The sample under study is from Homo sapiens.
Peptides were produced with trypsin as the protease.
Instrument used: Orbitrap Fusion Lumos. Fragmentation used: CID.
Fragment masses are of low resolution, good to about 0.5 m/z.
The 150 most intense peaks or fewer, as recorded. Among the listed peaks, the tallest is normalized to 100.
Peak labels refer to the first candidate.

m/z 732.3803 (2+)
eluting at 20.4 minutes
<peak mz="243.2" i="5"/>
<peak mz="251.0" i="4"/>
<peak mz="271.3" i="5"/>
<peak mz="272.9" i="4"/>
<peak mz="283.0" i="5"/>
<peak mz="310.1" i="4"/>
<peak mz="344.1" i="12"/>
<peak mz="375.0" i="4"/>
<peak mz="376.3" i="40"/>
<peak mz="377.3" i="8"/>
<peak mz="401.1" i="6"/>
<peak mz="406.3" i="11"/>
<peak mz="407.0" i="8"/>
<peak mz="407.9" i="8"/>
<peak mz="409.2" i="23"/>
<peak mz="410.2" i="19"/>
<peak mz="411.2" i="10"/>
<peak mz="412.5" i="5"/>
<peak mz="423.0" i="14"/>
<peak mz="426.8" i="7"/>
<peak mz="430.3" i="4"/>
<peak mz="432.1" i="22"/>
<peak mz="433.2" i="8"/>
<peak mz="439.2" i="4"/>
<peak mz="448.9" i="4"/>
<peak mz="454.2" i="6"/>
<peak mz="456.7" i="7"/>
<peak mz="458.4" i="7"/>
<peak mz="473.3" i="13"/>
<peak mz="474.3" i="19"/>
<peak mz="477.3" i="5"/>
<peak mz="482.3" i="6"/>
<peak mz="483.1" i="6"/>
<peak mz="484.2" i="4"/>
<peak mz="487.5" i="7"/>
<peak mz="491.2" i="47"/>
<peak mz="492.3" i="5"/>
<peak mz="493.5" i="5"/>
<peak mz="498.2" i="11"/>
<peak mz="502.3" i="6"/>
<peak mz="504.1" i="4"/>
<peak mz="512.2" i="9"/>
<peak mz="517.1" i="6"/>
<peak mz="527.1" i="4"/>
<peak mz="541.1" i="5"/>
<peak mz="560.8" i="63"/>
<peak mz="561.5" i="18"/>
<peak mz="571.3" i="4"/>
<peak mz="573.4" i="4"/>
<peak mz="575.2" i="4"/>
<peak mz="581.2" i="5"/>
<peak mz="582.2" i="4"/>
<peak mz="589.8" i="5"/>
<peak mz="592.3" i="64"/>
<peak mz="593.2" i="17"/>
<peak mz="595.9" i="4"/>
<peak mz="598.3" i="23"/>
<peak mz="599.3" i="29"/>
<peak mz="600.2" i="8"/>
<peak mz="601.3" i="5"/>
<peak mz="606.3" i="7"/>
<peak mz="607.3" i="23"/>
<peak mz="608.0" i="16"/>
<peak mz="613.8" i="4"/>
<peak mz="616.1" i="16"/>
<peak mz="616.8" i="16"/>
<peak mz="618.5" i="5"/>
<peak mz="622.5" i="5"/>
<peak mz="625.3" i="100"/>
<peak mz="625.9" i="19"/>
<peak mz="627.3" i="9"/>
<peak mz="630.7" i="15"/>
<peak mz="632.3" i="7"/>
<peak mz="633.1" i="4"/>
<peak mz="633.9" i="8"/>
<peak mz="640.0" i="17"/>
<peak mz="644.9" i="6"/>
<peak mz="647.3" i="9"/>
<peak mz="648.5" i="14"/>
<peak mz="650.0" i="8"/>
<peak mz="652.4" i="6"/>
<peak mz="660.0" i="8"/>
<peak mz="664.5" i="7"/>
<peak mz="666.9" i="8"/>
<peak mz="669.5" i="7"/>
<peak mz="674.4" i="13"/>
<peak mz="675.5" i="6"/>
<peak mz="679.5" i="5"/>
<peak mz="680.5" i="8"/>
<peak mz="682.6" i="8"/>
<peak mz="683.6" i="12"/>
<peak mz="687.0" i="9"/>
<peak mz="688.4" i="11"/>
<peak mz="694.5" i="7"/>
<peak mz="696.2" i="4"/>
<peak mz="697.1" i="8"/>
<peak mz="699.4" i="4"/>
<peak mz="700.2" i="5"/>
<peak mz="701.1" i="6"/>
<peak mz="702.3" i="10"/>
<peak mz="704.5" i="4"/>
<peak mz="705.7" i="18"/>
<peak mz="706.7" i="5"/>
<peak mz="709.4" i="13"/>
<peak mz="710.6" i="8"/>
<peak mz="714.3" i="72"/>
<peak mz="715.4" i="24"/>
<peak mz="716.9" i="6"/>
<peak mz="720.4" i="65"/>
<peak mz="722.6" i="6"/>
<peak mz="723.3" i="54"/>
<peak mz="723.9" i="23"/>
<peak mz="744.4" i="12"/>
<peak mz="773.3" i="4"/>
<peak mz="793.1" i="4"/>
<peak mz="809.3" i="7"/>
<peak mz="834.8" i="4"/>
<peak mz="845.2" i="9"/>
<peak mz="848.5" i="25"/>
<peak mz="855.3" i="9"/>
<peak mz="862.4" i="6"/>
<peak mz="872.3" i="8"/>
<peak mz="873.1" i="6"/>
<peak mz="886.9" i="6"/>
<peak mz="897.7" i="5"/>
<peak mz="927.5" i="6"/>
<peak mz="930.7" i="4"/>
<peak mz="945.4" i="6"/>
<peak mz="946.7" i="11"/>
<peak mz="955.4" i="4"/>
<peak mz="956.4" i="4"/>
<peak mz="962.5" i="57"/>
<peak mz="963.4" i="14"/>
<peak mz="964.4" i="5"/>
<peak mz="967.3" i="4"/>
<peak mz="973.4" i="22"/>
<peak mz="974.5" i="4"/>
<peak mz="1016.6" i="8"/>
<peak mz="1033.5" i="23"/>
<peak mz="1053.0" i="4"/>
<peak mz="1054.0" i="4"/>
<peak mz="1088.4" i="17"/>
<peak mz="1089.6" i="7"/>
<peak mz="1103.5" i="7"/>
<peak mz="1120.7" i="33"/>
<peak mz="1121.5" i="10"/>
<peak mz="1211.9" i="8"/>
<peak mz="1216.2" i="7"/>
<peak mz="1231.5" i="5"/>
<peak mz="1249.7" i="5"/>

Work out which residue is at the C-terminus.
Lysine (K).

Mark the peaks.
- y9(2+), 625.3
- y4, 720.4
- y3, 592.3
- y8(2+), 560.8
- y6, 962.5
- precursor-H2O(2+), 723.3
- y2, 491.2
- y1, 376.3
- y8, 1120.7
- b6-NH3, 599.3
- y5, 848.5
- y7, 1033.5
- b6-H2O, 598.3
- b9, 973.4
- b10, 1088.4
- y3 13C, 593.2
- y6 13C, 963.4
- y2-H2O, 473.3
- b3, 344.1
- b7, 744.4
- y8 13C, 1121.5
- b8-NH3, 855.3
- b8, 872.3
- b6-NH3 13C, 600.2
- y1 13C, 377.3
- b10 13C, 1089.6
- y8-NH3, 1103.5
- b5, 502.3
- b8 13C, 873.1
- y2 13C, 492.3
- y9, 1249.7
- b9 13C, 974.5
- b9-H2O, 955.4

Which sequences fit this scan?
TIESANQQTDK(+229.16)
Confidence: 99%

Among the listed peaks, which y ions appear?
y1, y2, y3, y4, y5, y6, y7, y8 and y9.

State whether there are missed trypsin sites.
Zero missed sites.

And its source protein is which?
Signal recognition particle subunit SRP72 (SRP72, O76094), residues 100 to 110.